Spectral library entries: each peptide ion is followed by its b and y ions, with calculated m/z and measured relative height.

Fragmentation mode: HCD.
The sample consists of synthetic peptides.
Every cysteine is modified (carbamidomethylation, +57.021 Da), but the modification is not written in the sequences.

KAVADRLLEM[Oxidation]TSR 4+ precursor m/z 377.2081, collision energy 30
175.119[66] [y1+]
182.103[3] [y3++]
200.139[10] [b2+]
262.151[100] [y2+]
299.208[7] [b3+]
321.190[24] [b6++]
363.199[64] [y3+]
377.732[59] [b7++]
434.274[55] [b8++]
498.795[45] [b9++]
510.234[10] [y4+]
572.313[26] [b10++]

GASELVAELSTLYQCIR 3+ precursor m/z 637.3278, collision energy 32
129.066[9] [b2+]
175.119[17] [y1+]
448.234[22] [y3+]
458.225[9] [b5+]
557.293[5] [b6+]
576.292[42] [y4+]
577.305[10] [y9++]
628.330[6] [b7+]
739.356[100] [y5+]
757.373[5] [b8+]
852.440[32] [y6+]
870.457[11] [b9+]
953.487[18] [y7+]
1040.519[24] [y8+]
1153.603[7] [y9+]
1282.646[6] [y10+]
1353.683[6] [y11+]

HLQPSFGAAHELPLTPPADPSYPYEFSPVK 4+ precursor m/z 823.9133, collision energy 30
147.113[23] [y1+]
251.150[33] [b2+]
343.234[32] [y3+]
379.209[15] [b3+]
430.266[15] [y4+]
483.750[24] [y8++]
523.762[11] [b10++]
565.282[31] [y9++]
577.334[15] [y5+]
588.283[46] [b11++]
644.825[89] [b12++]
657.324[29] [y11++]
693.352[25] [b13++]
706.377[16] [y6+]
749.894[37] [b14++]
795.398[7] [y21+++]
800.418[50] [b15++]
819.078[11] [y22+++]
847.409[68] [y15++]
869.440[17] [y7+]
909.458[15] [b9+]
966.493[100] [y8+]
990.502[17] [b19++]
1129.556[22] [y9+]
1216.589[15] [y10+]
1288.643[20] [b12+]
1313.641[37] [y11+]
1599.828[11] [b15+]

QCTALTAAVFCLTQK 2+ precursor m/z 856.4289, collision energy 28
147.113[8] [y1+]
289.096[25] [b2+]
376.219[11] [y3+]
461.181[6] [b4+]
574.265[9] [b5+]
649.334[20] [y5+]
796.402[34] [y6+]
817.387[7] [b8+]
895.471[27] [y7+]
966.508[44] [y8+]
1037.545[60] [y9+]
1138.593[100] [y10+]
1251.677[37] [y11+]
1322.714[24] [y12+]
1423.761[25] [y13+]

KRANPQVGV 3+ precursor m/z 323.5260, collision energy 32
118.086[95] [y1+]
175.108[53] [y2+]
235.645[11] [b4++]
284.172[89] [b5++]
348.201[55] [b6++]
356.240[11] [b3+]
470.283[100] [b4+]
567.336[16] [b5+]
695.395[56] [b6+]

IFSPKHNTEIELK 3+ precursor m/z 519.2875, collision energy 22
147.113[4] [y1+]
260.197[10] [y2+]
261.160[18] [b2+]
348.192[4] [b3+]
463.248[1] [b8++]
492.261[3] [y8++]
556.309[4] [y9++]
604.835[19] [y10++]
648.351[100] [y11++]
721.886[47] [y12++]
846.457[2] [y7+]
983.516[2] [y8+]

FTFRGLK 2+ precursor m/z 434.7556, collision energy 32
147.113[22] [y1+]
249.123[12] [b2+]
260.197[2] [y2+]
310.698[3] [y5++]
317.218[5] [y3+]
361.221[19] [y6++]
473.319[7] [y4+]
552.293[5] [b4+]
609.314[12] [b5+]
620.388[82] [y5+]
721.436[100] [y6+]

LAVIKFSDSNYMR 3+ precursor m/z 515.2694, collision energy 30
175.119[52] [y1+]
185.128[52] [b2+]
284.197[8] [b3+]
306.159[6] [y2+]
469.223[23] [y3+]
574.264[85] [y9++]
583.266[6] [y4+]
630.806[30] [y10++]
670.298[23] [y5+]
680.340[52] [y11++]
715.858[87] [y12++]
785.325[7] [y6+]
872.357[54] [y7+]
1019.425[100] [y8+]
1147.520[32] [y9+]

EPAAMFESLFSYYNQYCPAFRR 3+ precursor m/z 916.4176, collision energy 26
175.119[2] [y1+]
227.103[1] [b2+]
298.140[1] [b3+]
323.693[1] [y5++]
369.177[3] [b4+]
403.708[1] [y6++]
485.240[1] [y7++]
500.217[2] [b5+]
549.269[1] [y8++]
606.291[1] [y9++]
646.378[1] [y5+]
647.286[1] [b6+]
687.822[2] [y10++]
769.354[3] [y11++]
776.328[1] [b7+]
812.870[11] [y12++]
886.404[22] [y13++]
942.946[11] [y14++]
986.462[39] [y15++]
1050.983[59] [y16++]
1124.518[100] [y17++]
1190.038[47] [y18++]
1225.556[14] [y19++]
1261.075[12] [y20++]

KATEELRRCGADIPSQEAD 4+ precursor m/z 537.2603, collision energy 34
134.045[58] [y1+]
200.139[6] [b2+]
205.082[34] [y2+]
463.230[39] [b12+++]
500.924[42] [b13+++]
533.275[18] [b14+++]
562.286[29] [b15+++]
604.972[6] [b16+++]
672.356[7] [b6+]
694.341[100] [b12++]
750.883[62] [b13++]
799.409[15] [b14++]
828.457[40] [b7+]
842.925[30] [b15++]
906.955[26] [b16++]

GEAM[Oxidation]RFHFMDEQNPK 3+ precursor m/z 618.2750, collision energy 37
147.113[42] [y1+]
187.071[40] [b2+]
244.166[100] [y2+]
258.108[18] [b3+]
358.208[22] [y3+]
423.190[27] [b7++]
562.244[5] [b9++]
615.310[19] [y5+]
619.758[27] [b10++]
684.279[5] [b11++]
708.313[10] [b6+]
730.337[37] [y6+]
845.372[20] [b7+]
861.377[34] [y7+]
1008.445[22] [y8+]

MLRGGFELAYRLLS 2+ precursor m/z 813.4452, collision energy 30
219.134[15] [y2+]
245.132[20] [b2+]
401.233[41] [b3+]
488.258[11] [b9++]
488.319[7] [y4+]
647.840[71] [b11++]
651.382[10] [y5+]
662.344[7] [b6+]
691.383[11] [y12++]
704.382[35] [b12++]
722.420[15] [y6+]
747.925[16] [y13++]
760.924[100] [b13++]
791.387[41] [b7+]
835.504[38] [y7+]
904.471[19] [b8+]
964.546[8] [y8+]
975.508[33] [b9+]
1138.571[10] [b10+]
1225.658[39] [y11+]

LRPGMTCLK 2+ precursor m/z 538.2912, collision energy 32
147.113[95] [y1+]
260.197[38] [y2+]
270.192[69] [b2+]
278.157[3] [b5++]
328.681[10] [b6++]
403.699[25] [y7++]
408.696[25] [b7++]
420.228[21] [y3+]
424.267[4] [b4+]
465.238[7] [b8++]
481.749[10] [y8++]
521.275[14] [y4+]
555.307[25] [b5+]
652.316[3] [y5+]
656.355[38] [b6+]
709.337[6] [y6+]
806.390[100] [y7+]
816.385[83] [b7+]
929.470[46] [b8+]